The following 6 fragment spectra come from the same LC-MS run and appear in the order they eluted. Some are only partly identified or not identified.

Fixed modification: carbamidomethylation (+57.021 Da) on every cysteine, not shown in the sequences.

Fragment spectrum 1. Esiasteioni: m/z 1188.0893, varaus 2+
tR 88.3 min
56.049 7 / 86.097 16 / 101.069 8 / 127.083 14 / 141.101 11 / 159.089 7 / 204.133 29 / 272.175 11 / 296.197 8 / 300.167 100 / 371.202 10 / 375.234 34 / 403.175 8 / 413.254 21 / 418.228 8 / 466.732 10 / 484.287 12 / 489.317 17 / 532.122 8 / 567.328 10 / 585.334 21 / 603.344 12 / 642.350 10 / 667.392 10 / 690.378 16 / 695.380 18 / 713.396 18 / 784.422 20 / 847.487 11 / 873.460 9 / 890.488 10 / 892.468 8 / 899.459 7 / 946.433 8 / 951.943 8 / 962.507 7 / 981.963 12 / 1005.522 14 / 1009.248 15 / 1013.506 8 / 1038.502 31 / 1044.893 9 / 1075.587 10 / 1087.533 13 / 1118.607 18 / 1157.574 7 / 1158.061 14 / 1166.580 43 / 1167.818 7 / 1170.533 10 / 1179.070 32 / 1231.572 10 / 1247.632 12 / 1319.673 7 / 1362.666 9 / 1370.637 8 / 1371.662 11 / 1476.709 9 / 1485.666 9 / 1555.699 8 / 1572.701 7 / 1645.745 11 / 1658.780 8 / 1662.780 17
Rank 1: LWLATQADNDEIDSLSDLK(+43.01)GK - probable, 90%
Backbone bonds with an ion: 17 of 20; Stretches of unproven order: L1-W2, D17-L18, G20-K21
Ion assignments:
56.049 7 [?] / 86.097 16 [Imm-L/I] / 101.069 8 [Imm-Q] / 127.083 14 [?] / 141.101 11 [?] / 159.089 7 [Imm-W] / 204.133 29 [y2] / 272.175 11 [a2] / 296.197 8 [?] / 300.167 100 [b2] / 371.202 10 [?] / 375.234 34 [y3] / 403.175 8 [?] / 413.254 21 [b3] / 418.228 8 [?] / 466.732 10 [?] / 484.287 12 [b4] / 489.317 17 [?] / 532.122 8 [?] / 567.328 10 [b5-H2O] / 585.334 21 [b5] / 603.344 12 [y5] / 642.350 10 [?] / 667.392 10 [?] / 690.378 16 [y6] / 695.380 18 [b6-H2O] / 713.396 18 [b6] / 784.422 20 [b7] / 847.487 11 [?] / 873.460 9 [y8-NH3] / 890.488 10 [y8] / 892.468 8 [?] / 899.459 7 [b8] / 946.433 8 [y17^2] / 951.943 8 [?] / 962.507 7 [?] / 981.963 12 [y18^2] / 1005.522 14 [y9] / 1009.248 15 [?] / 1013.506 8 [b9] / 1038.502 31 [y19^2] / 1044.893 9 [?] / 1075.587 10 [?] / 1087.533 13 [?] / 1118.607 18 [y10] / 1157.574 7 [?] / 1158.061 14 [?] / 1166.580 43 [?] / 1167.818 7 [?] / 1170.533 10 [?] / 1179.070 32 [prec-H2O^2] / 1231.572 10 [?] / 1247.632 12 [y11] / 1319.673 7 [?] / 1362.666 9 [y12] / 1370.637 8 [b12] / 1371.662 11 [?] / 1476.709 9 [y13] / 1485.666 9 [b13] / 1555.699 8 [b14-NH3] / 1572.701 7 [b14] / 1645.745 11 [y15-NH3] / 1658.780 8 [?] / 1662.780 17 [y15]

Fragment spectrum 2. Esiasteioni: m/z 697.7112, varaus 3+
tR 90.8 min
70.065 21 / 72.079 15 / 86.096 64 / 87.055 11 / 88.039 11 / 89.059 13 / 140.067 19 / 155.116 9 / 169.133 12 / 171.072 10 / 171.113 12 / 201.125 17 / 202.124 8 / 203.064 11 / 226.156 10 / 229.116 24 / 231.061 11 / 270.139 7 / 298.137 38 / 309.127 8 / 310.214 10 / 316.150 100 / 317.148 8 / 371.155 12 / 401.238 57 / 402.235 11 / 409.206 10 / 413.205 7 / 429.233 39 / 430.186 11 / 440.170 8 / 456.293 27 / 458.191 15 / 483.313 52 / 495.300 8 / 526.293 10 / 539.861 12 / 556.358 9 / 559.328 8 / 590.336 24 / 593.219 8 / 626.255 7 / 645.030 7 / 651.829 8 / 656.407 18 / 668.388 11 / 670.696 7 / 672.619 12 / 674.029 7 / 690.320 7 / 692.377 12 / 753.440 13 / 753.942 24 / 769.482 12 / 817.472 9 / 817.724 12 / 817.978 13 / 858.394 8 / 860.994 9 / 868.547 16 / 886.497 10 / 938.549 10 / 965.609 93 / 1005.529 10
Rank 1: not identified

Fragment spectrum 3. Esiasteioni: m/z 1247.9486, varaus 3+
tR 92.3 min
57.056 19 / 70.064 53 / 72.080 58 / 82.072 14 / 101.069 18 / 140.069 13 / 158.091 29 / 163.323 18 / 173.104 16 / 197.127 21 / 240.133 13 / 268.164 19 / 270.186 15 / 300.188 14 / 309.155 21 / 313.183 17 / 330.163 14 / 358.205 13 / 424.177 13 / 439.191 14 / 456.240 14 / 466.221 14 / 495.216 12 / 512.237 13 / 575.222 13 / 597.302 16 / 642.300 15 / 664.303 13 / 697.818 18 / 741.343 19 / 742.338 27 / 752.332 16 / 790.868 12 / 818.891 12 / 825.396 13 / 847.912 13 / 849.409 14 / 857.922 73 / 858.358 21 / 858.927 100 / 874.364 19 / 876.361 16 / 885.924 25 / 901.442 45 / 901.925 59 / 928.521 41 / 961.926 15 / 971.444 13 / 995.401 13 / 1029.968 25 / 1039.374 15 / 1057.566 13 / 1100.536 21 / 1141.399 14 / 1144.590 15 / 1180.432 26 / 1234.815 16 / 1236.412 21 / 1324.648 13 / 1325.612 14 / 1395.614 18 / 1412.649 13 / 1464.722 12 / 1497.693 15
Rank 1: AGYFTTVN(+0.98)GQEGSVSVIGAVSPPGGDFSEPVTQNTLR picked at isotope +2 - uncertain, 40% / AGYFTTVNGQEGSVSVIGAVSPPGGDFSEPVTQNTLR picked at isotope +3 - outside chance, 15%
The extra dalton could be deamidation or an isotope peak.
Ion assignments (top candidate):
57.056 19 [?] / 70.064 53 [Imm-P] / 72.080 58 [Imm-V] / 82.072 14 [?] / 101.069 18 [a2] / 140.069 13 [?] / 158.091 29 [y1-NH3] / 163.323 18 [?] / 173.104 16 [?] / 197.127 21 [?] / 240.133 13 [?] / 268.164 19 [?] / 270.186 15 [?] / 300.188 14 [?] / 309.155 21 [int(PPGG)] / 313.183 17 [?] / 330.163 14 [?] / 358.205 13 [?] / 424.177 13 [?] / 439.191 14 [b4] / 456.240 14 [?] / 466.221 14 [?] / 495.216 12 [?] / 512.237 13 [?] / 575.222 13 [?] / 597.302 16 [?] / 642.300 15 [?] / 664.303 13 [?] / 697.818 18 [?] / 741.343 19 [?] / 742.338 27 [?] / 752.332 16 [?] / 790.868 12 [?] / 818.891 12 [?] / 825.396 13 [?] / 847.912 13 [?] / 849.409 14 [y16-NH3^2] / 857.922 73 [y16^2] / 858.358 21 [?] / 858.927 100 [?] / 874.364 19 [?] / 876.361 16 [?] / 885.924 25 [?] / 901.442 45 [y17^2] / 901.925 59 [?] / 928.521 41 [y8] / 961.926 15 [?] / 971.444 13 [?] / 995.401 13 [?] / 1029.968 25 [?] / 1039.374 15 [?] / 1057.566 13 [y9] / 1100.536 21 [?] / 1141.399 14 [?] / 1144.590 15 [y10] / 1180.432 26 [?] / 1234.815 16 [?] / 1236.412 21 [?] / 1324.648 13 [?] / 1325.612 14 [?] / 1395.614 18 [b14-NH3] / 1412.649 13 [b14] / 1464.722 12 [?] / 1497.693 15 [?]

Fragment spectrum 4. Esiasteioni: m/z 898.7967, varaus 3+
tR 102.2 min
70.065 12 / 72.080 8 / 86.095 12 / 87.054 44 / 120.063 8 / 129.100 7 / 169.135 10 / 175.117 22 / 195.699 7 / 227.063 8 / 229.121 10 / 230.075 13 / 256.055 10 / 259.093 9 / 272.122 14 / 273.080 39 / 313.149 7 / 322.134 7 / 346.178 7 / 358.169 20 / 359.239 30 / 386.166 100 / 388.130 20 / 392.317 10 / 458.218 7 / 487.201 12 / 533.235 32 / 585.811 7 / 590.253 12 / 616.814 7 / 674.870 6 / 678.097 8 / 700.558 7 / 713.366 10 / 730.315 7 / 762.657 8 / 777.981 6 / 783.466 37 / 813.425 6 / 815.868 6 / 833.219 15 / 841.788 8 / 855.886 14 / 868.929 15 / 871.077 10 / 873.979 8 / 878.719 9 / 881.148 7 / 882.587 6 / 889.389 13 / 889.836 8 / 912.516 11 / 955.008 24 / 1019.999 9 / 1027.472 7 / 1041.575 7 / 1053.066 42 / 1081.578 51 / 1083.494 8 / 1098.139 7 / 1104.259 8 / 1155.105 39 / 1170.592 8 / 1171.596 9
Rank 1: (+43.01)-DNLFGPVGDRPITVEEEPVLDAIR - probable, 85%
Backbone bonds with an ion: 12 of 23; Source protein: Extracellular solute-binding protein (rbsB-2, I3R826); Stretches of unproven order: D1-N2, P6-V7, G8-T13, P18-D21, A22-I23
Ion assignments:
70.065 12 [Imm-P] / 72.080 8 [Imm-V] / 86.095 12 [Imm-L/I] / 87.054 44 [Imm-N] / 120.063 8 [?] / 129.100 7 [?] / 169.135 10 [?] / 175.117 22 [y1] / 195.699 7 [?] / 227.063 8 [?] / 229.121 10 [y4-NH3^2] / 230.075 13 [?] / 256.055 10 [b2-NH3] / 259.093 9 [int(EE)] / 272.122 14 [int(VGD)] / 273.080 39 [b2] / 313.149 7 [?] / 322.134 7 [?] / 346.178 7 [?] / 358.169 20 [a3] / 359.239 30 [y3] / 386.166 100 [b3] / 388.130 20 [?] / 392.317 10 [?] / 458.218 7 [?] / 487.201 12 [int(VEEE)] / 533.235 32 [b4] / 585.811 7 [y10^2] / 590.253 12 [b5] / 616.814 7 [?] / 674.870 6 [?] / 678.097 8 [?] / 700.558 7 [?] / 713.366 10 [b13^2] / 730.315 7 [?] / 762.657 8 [?] / 777.981 6 [?] / 783.466 37 [y7] / 813.425 6 [?] / 815.868 6 [?] / 833.219 15 [?] / 841.788 8 [?] / 855.886 14 [?] / 868.929 15 [?] / 871.077 10 [?] / 873.979 8 [?] / 878.719 9 [?] / 881.148 7 [?] / 882.587 6 [?] / 889.389 13 [?] / 889.836 8 [?] / 912.516 11 [y8] / 955.008 24 [y17^2] / 1019.999 9 [?] / 1027.472 7 [?] / 1041.575 7 [y9] / 1053.066 42 [y19^2] / 1081.578 51 [y20^2] / 1083.494 8 [?] / 1098.139 7 [?] / 1104.259 8 [?] / 1155.105 39 [y21^2] / 1170.592 8 [y10] / 1171.596 9 [y10+i]

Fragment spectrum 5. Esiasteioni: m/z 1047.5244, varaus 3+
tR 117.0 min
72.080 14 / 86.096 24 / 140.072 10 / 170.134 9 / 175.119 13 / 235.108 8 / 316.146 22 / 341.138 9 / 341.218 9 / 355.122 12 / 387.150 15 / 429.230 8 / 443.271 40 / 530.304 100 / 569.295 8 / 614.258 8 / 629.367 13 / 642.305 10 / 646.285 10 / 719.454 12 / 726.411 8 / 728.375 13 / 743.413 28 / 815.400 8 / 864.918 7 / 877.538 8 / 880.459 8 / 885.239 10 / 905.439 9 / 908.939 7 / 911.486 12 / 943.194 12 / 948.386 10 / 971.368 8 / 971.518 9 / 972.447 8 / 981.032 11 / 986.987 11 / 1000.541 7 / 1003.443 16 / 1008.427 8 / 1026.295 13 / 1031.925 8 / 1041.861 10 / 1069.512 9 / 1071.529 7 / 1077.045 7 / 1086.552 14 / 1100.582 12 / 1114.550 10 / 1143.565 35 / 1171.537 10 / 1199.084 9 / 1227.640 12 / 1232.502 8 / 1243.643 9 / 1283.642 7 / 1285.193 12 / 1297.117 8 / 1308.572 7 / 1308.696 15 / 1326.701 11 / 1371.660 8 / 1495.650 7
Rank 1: LSDIGIETVADLVGADAEEVGDDINVSPK(+43.01)R - probable, 90%
Backbone bonds with an ion: 16 of 29; Source protein: Helix-hairpin-helix domain-containing protein (HFX_0671, I3R2D4); Stretches of unproven order: L1-D3, G5-E7, T8-A10, G14-E18, E19-V20, D23-I24, P28-K29
Ion assignments:
72.080 14 [Imm-V] / 86.096 24 [Imm-L/I] / 140.072 10 [?] / 170.134 9 [?] / 175.119 13 [y1] / 235.108 8 [?] / 316.146 22 [b3] / 341.138 9 [?] / 341.218 9 [int(LVGA)] / 355.122 12 [?] / 387.150 15 [int(ADAE)] / 429.230 8 [b4] / 443.271 40 [y3] / 530.304 100 [y4] / 569.295 8 [?] / 614.258 8 [?] / 629.367 13 [y5] / 642.305 10 [?] / 646.285 10 [?] / 719.454 12 [?] / 726.411 8 [?] / 728.375 13 [b7] / 743.413 28 [y6] / 815.400 8 [?] / 864.918 7 [?] / 877.538 8 [?] / 880.459 8 [?] / 885.239 10 [?] / 905.439 9 [?] / 908.939 7 [?] / 911.486 12 [?] / 943.194 12 [?] / 948.386 10 [?] / 971.368 8 [?] / 971.518 9 [y8] / 972.447 8 [?] / 981.032 11 [?] / 986.987 11 [?] / 1000.541 7 [?] / 1003.443 16 [?] / 1008.427 8 [?] / 1026.295 13 [?] / 1031.925 8 [?] / 1041.861 10 [prec-NH3^3] / 1069.512 9 [y9-NH3] / 1071.529 7 [y20^2] / 1077.045 7 [?] / 1086.552 14 [y9] / 1100.582 12 [?] / 1114.550 10 [b11] / 1143.565 35 [y10] / 1171.537 10 [?] / 1199.084 9 [?] / 1227.640 12 [b12] / 1232.502 8 [?] / 1243.643 9 [?] / 1283.642 7 [?] / 1285.193 12 [?] / 1297.117 8 [?] / 1308.572 7 [?] / 1308.696 15 [b13-H2O] / 1326.701 11 [b13] / 1371.660 8 [y12] / 1495.650 7 [?]

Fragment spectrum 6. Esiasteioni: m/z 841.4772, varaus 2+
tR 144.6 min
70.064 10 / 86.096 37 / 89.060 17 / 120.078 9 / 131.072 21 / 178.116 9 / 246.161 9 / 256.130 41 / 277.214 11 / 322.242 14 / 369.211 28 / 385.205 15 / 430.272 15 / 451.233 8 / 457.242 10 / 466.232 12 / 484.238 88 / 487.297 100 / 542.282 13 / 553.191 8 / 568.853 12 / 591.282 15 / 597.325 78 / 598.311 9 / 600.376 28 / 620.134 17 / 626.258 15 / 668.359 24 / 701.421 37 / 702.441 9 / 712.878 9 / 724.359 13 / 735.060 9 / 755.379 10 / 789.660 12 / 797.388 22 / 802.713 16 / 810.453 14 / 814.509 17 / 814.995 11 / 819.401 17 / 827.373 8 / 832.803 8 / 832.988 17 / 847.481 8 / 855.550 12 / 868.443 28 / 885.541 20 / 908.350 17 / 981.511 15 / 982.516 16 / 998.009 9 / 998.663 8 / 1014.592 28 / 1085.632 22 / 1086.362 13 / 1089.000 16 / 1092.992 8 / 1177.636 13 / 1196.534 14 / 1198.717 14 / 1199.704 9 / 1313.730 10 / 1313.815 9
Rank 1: (+27.99)-NILDIAEAITLGALAR - probable, 90%
Backbone bonds with an ion: 12 of 15; Source protein: succinate dehydrogenase (sdhA, I3R8D5); Stretches of unproven order: N1-I2, A13-L14, A15-R16
Ion assignments:
70.064 10 [?] / 86.096 37 [Imm-L/I] / 89.060 17 [?] / 120.078 9 [?] / 131.072 21 [?] / 178.116 9 [?] / 246.161 9 [y2] / 256.130 41 [b2] / 277.214 11 [?] / 322.242 14 [?] / 369.211 28 [b3] / 385.205 15 [int(IAEA)] / 430.272 15 [y4] / 451.233 8 [?] / 457.242 10 [?] / 466.232 12 [b4-H2O] / 484.238 88 [b4] / 487.297 100 [y5] / 542.282 13 [?] / 553.191 8 [?] / 568.853 12 [?] / 591.282 15 [?] / 597.325 78 [b5] / 598.311 9 [?] / 600.376 28 [y6] / 620.134 17 [?] / 626.258 15 [?] / 668.359 24 [b6] / 701.421 37 [y7] / 702.441 9 [?] / 712.878 9 [?] / 724.359 13 [?] / 735.060 9 [?] / 755.379 10 [?] / 789.660 12 [?] / 797.388 22 [?] / 802.713 16 [?] / 810.453 14 [?] / 814.509 17 [y8] / 814.995 11 [?] / 819.401 17 [?] / 827.373 8 [?] / 832.803 8 [?] / 832.988 17 [?] / 847.481 8 [?] / 855.550 12 [?] / 868.443 28 [b8] / 885.541 20 [y9] / 908.350 17 [?] / 981.511 15 [b9] / 982.516 16 [b9+i] / 998.009 9 [?] / 998.663 8 [?] / 1014.592 28 [y10] / 1085.632 22 [y11] / 1086.362 13 [?] / 1089.000 16 [?] / 1092.992 8 [?] / 1177.636 13 [b11-H2O] / 1196.534 14 [?] / 1198.717 14 [y12] / 1199.704 9 [?] / 1313.730 10 [y13] / 1313.815 9 [?]

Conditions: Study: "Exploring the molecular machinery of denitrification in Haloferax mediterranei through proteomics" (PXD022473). Sample species: Haloferax mediterranei ATCC 33500. Sample conditions: strain: R-4 (ATCC 33500); material: membrane fraction (detergent micelles); genotype: wild type; treatment: anaerobic with 50 mM nitrate (denitrifying); time: 6 days anaerobic incubation; medium: 20% salt water with 0.5% yeast extract; extract: Triton X-100 solubilised membrane proteins; method: reversed-phase peptide LC, positive ESI QTOF, Auto MS/MS. The protease here was trypsin. Fragmentation type: CID.